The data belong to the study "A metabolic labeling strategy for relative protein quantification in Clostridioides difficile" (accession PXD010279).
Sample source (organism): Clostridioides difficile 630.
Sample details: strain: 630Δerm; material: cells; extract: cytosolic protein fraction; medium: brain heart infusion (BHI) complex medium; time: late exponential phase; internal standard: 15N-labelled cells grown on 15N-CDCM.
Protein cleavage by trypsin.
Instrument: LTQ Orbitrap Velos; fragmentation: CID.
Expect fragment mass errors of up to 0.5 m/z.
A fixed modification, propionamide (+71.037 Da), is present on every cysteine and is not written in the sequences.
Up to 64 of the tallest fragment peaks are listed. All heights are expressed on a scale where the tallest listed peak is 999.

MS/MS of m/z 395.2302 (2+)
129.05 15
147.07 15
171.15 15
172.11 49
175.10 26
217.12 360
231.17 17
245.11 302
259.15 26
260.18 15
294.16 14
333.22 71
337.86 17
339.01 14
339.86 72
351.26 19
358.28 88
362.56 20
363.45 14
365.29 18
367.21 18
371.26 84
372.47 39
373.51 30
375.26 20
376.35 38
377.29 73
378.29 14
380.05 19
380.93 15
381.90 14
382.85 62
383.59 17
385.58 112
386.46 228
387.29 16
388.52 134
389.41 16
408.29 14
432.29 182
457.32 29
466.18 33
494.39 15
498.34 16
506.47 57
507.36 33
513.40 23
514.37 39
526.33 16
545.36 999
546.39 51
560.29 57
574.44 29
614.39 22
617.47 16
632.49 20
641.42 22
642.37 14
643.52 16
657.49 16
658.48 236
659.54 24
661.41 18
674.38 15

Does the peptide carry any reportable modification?
Nope.

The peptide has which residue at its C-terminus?
That is lysine (K).

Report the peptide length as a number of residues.
Residue count: 7.

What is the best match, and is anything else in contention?
MLIVGEK (strong, 85%); alternatively MLLEGVK (very weak, 15%)
The fragments do not clearly separate these candidates.

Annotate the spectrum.
  333.22 y3
  432.29 y4
  545.36 y5
  658.48 y6
  245.11 b2
  358.28 b3
  457.32 b4
  514.37 b5
  259.15 y2-NH3
  641.42 y6-NH3
  217.12 a2
  386.46 precursor-H2O++
  546.39 y5 isotope
  659.54 y6 isotope

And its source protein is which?
Threonine--tRNA ligase (thrS, Q189B8), residues 591 to 597.

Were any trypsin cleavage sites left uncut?
Missed sites: 0.